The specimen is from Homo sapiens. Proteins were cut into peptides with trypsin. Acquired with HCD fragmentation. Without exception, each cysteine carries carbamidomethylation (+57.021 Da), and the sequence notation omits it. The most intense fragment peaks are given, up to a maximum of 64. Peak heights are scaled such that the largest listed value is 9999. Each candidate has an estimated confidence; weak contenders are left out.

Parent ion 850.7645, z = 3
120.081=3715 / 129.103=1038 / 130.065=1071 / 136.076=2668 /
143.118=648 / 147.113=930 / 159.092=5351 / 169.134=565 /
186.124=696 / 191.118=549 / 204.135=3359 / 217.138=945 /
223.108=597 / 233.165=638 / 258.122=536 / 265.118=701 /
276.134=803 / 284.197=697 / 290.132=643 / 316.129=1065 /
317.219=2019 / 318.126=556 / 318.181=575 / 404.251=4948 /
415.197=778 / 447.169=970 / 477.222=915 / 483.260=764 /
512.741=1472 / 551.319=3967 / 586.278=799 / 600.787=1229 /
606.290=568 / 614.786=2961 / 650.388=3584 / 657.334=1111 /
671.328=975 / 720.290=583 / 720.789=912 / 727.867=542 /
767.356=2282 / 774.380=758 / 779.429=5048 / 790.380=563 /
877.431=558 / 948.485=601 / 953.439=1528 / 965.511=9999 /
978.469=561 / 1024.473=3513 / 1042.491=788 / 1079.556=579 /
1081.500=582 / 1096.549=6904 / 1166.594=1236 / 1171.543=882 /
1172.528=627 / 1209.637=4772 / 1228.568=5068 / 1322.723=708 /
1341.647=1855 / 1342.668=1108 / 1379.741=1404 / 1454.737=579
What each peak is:
mz,ion
147.113,y1 +K
204.135,y2 +G
317.219,y3 +L
404.251,y4 +S
551.319,y5 +F
650.388,y6 +V
779.429,y7 +E
965.511,y8 +W
483.260,y8++
1096.549,y9 +M
1209.637,y10 +L
1322.723,y11 +I
1379.741,y12 +G
767.356,b7
953.439,b8 +W
477.222,b8++
1024.473,b9 +A
512.741,b9++
1171.543,b10 +F
586.278,b10++
1228.568,b11 +G
614.786,b11++
1341.647,b12 +I
671.328,b12++
1454.737,b13 +L
727.867,b13++
129.103,y1-H2O
186.124,y2-H2O
948.485,y8-NH3
877.431,b15-H2O++
223.108,a2
258.122,internal WA
276.134,internal AFG
284.197,internal GIL
290.132,internal MW-CO
316.129,internal WE
318.126,internal MW
318.181,internal FGI
415.197,internal WEV
447.169,internal MWE
120.081,immonium F
136.076,immonium Y
159.092,immonium W
Proposed sequence: YSSKSDVWAFGILMWEVFSLGK
Conf.: confident, 99%
PTMs: none | Protein: Cytoplasmic tyrosine-protein kinase BMX (BMX, P51813) | Position in protein: 589-610 | Residues the ladder does not order: Y1-V7